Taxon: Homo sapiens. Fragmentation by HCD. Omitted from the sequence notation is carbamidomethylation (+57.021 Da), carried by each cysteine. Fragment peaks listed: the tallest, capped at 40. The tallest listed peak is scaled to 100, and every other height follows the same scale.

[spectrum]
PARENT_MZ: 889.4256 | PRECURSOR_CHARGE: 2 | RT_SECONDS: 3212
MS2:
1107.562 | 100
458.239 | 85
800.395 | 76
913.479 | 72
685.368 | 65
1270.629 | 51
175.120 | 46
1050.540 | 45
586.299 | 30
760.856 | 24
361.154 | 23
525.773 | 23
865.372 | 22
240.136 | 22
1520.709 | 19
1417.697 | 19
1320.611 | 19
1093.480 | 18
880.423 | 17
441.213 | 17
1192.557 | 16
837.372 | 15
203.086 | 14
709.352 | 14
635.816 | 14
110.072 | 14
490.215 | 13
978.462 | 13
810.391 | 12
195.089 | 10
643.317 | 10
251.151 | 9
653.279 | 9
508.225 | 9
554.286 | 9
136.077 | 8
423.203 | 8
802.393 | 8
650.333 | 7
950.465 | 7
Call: TVCFYGHLDVQPADR
Confidence: 0.99
PTMs: only the fixed ones
Precursor mass error: +6.3 ppm
Intensity explained: 88%
From protein: Beta-Ala-His dipeptidase (CNDP1, Q96KN2)
Residues: 126-140
Labelled peaks: [(1107.56, "y10"), (458.24, "y4"), (800.40, "y7"), (913.48, "y8"), (685.37, "y6"), (1270.63, "y11"), (175.12, "y1"), (1050.54, "y9"), (586.30, "y5"), (361.15, "b3"), (525.77, "y9(2+)"), (865.37, "b7"), (1417.70, "y12"), (1320.61, "b11"), (1093.48, "b9"), (880.42, "parent-H2O(2+)"), (441.21, "y4-NH3"), (1192.56, "b10"), (837.37, "a7"), (709.35, "y12(2+)"), (635.82, "y11(2+)"), (110.07, "immonium H"), (490.22, "b4-H2O"), (978.46, "b8"), (195.09, "internal GH"), (251.15, "internal HL"), (653.28, "b5-H2O"), (508.23, "b4"), (554.29, "y10(2+)"), (136.08, "immonium Y"), (423.20, "internal GHLD"), (950.47, "a8")]